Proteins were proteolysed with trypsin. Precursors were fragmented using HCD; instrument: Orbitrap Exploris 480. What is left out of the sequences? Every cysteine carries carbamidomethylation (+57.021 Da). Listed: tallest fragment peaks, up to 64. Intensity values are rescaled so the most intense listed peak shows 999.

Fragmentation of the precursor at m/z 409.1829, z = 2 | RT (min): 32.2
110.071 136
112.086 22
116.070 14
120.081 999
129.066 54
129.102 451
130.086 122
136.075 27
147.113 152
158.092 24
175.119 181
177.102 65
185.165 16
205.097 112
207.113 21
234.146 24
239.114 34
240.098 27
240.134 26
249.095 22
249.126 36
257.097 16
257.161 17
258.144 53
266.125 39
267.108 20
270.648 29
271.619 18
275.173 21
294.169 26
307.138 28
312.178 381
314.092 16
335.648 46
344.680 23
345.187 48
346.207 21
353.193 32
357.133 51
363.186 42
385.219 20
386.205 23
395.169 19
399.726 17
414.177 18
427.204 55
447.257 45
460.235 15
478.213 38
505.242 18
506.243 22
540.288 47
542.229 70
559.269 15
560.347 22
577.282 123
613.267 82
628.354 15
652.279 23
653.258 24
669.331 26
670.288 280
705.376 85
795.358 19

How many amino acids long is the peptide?
Residue count: 7.

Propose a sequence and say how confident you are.
FGADDHR [0.99]

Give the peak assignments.
120.081 = immonium F, 312.178 = y2, 670.288 = y6, 175.119 = y1, 110.071 = immonium H, 205.097 = b2, 613.267 = y5, 542.229 = y4, 177.102 = a2, 427.204 = y3, 129.066 = GA internal, 335.648 = y6^2+, 307.138 = y5^2+, 294.169 = y2-H2O, 653.258 = y6-NH3, 158.092 = y1-NH3, 652.279 = y6-H2O, 112.086 = immonium R-NH3, 271.619 = y4^2+

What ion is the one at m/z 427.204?
m/z 427.204 is labelled y3, which refers to the last 3 residues (DHR), charge 1+.

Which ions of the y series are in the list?
y1, y2, y3, y4, y5 and y6.